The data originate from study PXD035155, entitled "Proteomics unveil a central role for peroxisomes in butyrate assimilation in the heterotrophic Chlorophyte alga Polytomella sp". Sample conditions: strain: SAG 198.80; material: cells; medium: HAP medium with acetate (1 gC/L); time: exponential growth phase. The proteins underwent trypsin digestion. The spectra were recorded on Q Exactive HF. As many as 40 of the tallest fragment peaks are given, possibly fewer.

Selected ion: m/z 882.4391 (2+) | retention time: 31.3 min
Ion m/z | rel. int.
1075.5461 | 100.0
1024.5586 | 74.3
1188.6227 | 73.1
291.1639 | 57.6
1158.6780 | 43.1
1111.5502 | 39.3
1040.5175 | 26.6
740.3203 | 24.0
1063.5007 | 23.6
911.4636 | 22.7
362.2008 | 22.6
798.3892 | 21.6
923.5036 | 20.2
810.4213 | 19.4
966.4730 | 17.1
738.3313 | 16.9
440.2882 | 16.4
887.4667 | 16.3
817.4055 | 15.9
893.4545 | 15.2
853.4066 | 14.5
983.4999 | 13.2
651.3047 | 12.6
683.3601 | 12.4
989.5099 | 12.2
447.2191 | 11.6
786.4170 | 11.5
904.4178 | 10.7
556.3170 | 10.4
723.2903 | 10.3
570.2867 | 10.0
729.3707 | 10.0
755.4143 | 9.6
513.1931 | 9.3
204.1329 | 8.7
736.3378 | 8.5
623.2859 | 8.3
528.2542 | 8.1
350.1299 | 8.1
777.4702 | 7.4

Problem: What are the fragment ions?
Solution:
- b10, 1024.5586
- y3, 291.1639
- y7, 740.3203
- y10-H2O, 1063.5007
- y4, 362.2008
- b8, 798.3892
- y8, 853.4066
- b7, 683.3601
- y7-NH3, 723.2903
- b6, 570.2867
- y5, 513.1931
- y2, 204.1329

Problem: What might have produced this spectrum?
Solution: TPAGDKLDLILNC(triox)ASGK - 90%

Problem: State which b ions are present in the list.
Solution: b6, b7, b8 and b10.

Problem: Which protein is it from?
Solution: Enoyl reductase (ER) domain-containing protein (PPAR00522_LOCUS15430, A0A7S0VAU5, Polytomella parva), residues 307 to 323.

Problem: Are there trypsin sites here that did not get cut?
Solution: Yes, 1; the enzyme did not cut after K6.

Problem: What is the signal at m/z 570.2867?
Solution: m/z 570.2867 is due to b6, that is, the first 6 residues (TPAGDK), charge 1+.